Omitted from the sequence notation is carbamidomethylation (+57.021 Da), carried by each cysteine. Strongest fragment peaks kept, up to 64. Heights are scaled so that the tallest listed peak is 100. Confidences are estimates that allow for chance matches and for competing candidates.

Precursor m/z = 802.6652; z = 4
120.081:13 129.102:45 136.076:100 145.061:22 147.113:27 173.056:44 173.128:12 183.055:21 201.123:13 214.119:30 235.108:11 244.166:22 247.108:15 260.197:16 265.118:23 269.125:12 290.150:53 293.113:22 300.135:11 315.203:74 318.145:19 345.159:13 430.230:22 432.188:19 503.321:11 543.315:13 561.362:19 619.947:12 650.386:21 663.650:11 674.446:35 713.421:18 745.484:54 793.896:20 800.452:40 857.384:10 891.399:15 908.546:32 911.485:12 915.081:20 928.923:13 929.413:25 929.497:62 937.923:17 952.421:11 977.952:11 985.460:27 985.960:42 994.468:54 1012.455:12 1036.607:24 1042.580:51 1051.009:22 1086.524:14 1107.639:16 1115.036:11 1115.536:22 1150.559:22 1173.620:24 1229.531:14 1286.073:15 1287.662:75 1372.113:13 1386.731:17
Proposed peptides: no peptide assigned

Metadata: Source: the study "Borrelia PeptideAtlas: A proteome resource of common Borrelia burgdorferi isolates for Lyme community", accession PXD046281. Species sampled: Borreliella burgdorferi. Conditions of this sample: run type: fraction series; strain: B31-5A4; extract: total proteome, high pH reversed-phase fractionation; fraction: fraction 1.